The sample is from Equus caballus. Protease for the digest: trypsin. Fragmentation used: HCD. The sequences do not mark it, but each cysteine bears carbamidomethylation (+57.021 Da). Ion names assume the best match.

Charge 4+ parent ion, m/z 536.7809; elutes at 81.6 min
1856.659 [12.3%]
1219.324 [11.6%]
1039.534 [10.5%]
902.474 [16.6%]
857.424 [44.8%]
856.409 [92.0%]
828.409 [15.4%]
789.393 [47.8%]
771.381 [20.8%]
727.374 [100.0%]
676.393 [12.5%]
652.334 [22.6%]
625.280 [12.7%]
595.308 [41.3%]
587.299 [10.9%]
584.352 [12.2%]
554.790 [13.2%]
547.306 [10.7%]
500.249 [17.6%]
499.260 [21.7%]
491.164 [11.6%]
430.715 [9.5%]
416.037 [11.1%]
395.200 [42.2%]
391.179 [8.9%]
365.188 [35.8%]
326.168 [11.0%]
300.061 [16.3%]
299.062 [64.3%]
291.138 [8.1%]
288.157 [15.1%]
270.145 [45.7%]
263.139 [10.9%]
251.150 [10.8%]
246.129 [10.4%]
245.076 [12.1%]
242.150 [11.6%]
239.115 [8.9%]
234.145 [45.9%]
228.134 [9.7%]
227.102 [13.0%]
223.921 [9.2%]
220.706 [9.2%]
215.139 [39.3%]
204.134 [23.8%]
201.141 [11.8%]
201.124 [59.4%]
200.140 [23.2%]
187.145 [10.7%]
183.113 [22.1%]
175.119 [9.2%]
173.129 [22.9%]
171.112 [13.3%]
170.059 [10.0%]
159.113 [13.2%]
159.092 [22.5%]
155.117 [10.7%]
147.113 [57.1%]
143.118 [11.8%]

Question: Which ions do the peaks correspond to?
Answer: 147.113 -> y1 +K; 234.145 -> y2 +S; 365.188 -> y3 +M; 652.334 -> y6 +TSV; 789.393 -> y7 +H; 395.200 -> y7(2+); 902.474 -> y8 +L; 228.134 -> b2 +NL; 499.260 -> b4 +RD; 727.374 -> b6 +ID; 856.409 -> b7 +E; 771.381 -> y7-H2O; 200.140 -> a2; 173.129 -> internal-SL-CO; 183.113 -> internal-SL-H2O; 201.124 -> internal-SL; 239.115 -> internal-HT; 245.076 -> internal-DE; 251.150 -> internal-LH; 270.145 -> internal-SSL-H2O; 288.157 -> internal-SSL; 500.249 -> internal-RDID

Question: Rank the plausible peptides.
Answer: NLRDIDEVSSLLHTSVMSK
Match probability: 0.99
Other contenders: none